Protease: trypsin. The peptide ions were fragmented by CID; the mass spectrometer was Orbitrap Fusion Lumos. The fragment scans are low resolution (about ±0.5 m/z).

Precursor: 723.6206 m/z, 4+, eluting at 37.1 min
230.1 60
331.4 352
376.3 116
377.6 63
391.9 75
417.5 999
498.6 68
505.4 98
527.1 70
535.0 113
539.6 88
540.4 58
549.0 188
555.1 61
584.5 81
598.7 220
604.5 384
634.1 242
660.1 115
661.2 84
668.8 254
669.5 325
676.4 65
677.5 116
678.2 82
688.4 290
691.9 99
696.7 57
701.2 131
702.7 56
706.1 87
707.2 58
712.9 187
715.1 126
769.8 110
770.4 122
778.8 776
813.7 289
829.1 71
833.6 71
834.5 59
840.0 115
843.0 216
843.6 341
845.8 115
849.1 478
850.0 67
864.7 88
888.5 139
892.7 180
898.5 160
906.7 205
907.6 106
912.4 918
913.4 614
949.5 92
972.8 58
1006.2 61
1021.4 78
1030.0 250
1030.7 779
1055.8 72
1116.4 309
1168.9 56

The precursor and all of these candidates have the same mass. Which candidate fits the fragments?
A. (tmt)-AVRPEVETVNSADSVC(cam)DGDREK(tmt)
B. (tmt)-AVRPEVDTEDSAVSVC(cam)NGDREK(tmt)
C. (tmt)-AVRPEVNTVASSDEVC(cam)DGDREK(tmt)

C ((tmt)-AVRPEVNTVASSDEVC(cam)DGDREK(tmt)). Compare the matched b and y ions: 19 for A, 21 for B and 29 for C.

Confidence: 99%
Fragment assignments:
331.4,y3²⁺
376.3,y1
391.9,b5²⁺
417.5,y5²⁺
498.6,b7²⁺
505.4,y2
549.0,b8²⁺
555.1,y7²⁺
598.7,b9²⁺
604.5,y8²⁺
634.1,b10²⁺
677.5,b11²⁺
769.8,y11²⁺ or b13-H2O²⁺
778.8,b13²⁺
813.7,y12²⁺
833.6,y5
843.0,b14²⁺
849.1,y13²⁺
864.7,y21³⁺ or b6-NH3
892.7,b15²⁺
898.5,y14²⁺
972.8,b16²⁺
1006.2,y16²⁺
1030.0,b17²⁺
1055.8,y17²⁺
1116.4,b19²⁺
1168.9,y19²⁺